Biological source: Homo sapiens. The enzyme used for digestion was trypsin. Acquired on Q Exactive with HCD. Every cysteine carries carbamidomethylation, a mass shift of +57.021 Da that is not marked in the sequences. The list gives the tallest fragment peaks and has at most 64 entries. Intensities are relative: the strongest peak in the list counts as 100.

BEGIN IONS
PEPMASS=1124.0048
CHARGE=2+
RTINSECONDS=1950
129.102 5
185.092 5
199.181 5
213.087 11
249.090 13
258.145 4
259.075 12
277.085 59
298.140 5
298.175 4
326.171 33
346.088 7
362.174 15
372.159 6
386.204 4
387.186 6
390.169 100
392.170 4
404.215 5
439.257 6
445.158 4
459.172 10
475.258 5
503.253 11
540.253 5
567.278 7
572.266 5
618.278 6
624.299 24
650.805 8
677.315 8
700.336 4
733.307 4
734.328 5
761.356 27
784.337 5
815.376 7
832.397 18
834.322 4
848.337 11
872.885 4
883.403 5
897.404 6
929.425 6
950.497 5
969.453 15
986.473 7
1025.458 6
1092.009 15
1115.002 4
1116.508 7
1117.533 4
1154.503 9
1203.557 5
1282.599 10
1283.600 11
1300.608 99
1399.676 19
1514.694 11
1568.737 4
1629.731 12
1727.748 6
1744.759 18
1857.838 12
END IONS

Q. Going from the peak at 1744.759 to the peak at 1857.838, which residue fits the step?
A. The spacing of 113.079 matches leucine or isoleucine (L/I), whose residue mass is 113.084.

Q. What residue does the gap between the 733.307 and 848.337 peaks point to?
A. Observed difference: 115.030. Matching residue: aspartate (D). Residue mass: 115.027.

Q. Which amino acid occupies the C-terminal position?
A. Lysine (K).

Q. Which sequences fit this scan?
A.
* M[Oxidation]EIIDDDVPSFHAHGYQEK - 0.99

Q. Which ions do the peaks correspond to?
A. 404.215: y3, 567.278: y4, 624.299: y5, 761.356: y6, 832.397: y7, 969.453: y8, 1203.557: y10, 1300.608: y11, 650.805: y11 2+, 1399.676: y12, 700.336: y12 2+, 1514.694: y13, 1629.731: y14, 815.376: y14 2+, 1744.759: y15, 872.885: y15 2+, 1857.838: y16, 929.425: y16 2+, 277.085: b2, 390.169: b3, 503.253: b4, 618.278: b5, 733.307: b6, 848.337: b7, 129.102: y1-H2O, 258.145: y2-H2O, 386.204: y3-H2O, 387.186: y3-NH3, 1282.599: y11-H2O, 213.087: b2-CH4SO, 259.075: b2-H2O, 326.171: b3-CH4SO, 372.159: b3-H2O, 439.257: b4-CH4SO, 784.337: b7-CH4SO, 883.403: b8-CH4SO, 249.090: a2, 362.174: a3, 475.258: a4, 1092.009: precursor-CH4SO 2+, 1115.002: precursor-H2O 2+, 185.092: PS internal, 346.088: DDD internal, 445.158: DDDV internal, 459.172: IDDD internal, 540.253: PSFHA internal, 677.315: PSFHAH internal, 1283.600: y11-H2O isotope

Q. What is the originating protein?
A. Beta-crystallin B2 (CRYBB2, P43320), residues 122 to 140.